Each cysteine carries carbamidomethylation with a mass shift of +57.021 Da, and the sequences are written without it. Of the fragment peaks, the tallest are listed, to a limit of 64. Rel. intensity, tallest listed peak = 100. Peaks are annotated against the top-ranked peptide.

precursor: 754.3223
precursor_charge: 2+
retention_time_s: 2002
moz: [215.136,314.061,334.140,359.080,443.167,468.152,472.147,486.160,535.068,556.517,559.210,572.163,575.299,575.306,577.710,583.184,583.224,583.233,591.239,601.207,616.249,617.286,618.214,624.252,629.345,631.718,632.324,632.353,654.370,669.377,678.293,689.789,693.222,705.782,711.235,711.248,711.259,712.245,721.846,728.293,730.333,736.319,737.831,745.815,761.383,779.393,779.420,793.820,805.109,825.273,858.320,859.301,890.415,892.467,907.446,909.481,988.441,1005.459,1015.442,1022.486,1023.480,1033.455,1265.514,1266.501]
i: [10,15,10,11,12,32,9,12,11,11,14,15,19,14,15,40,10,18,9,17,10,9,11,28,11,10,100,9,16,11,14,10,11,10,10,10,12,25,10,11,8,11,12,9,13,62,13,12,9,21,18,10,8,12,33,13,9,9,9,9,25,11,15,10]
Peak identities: y5 (575.306), y6 +G (632.324), y7 +F (779.393), y8 +Q (907.446), y9 +D (1022.486), y10 +Y(+79.97) (1265.514), y11(2+) +I (689.789), b3 +EIY(+79.97) (486.160), y7-18 (761.383), y8-17 (890.415), y9-17 (1005.459), y10-18(2+) (624.252), b3-18 (468.152), b4-18 (583.184), b5-18 (711.235), b6-18 (858.320), b6-17 (859.301), a2 (215.136), prec-17(2+) (745.815), int(FGE) (334.140), int(IY(+79.97)D) (472.147)
Best hit: EIY(+79.97)DQFGEEGLK
Conf.: 99%
Modifications: phosphorylation on Y3
Molecular formula: C64H95N14O26P
Explained intensity: 46%
Bond coverage: 7 of 11
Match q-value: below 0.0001
Protein match: DnaJ homolog subfamily B member 4 (DNAJB4, Q9UDY4)
Position in protein: 62-73
Observed mass: 1506.630 Da

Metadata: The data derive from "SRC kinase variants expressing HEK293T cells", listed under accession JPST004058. The sample was prepared from Homo sapiens. Recorded for this sample: strain: HEK293T; material: cell lysate; extract: TiO2 phosphopeptide enrichment. The proteins underwent trypsin digestion.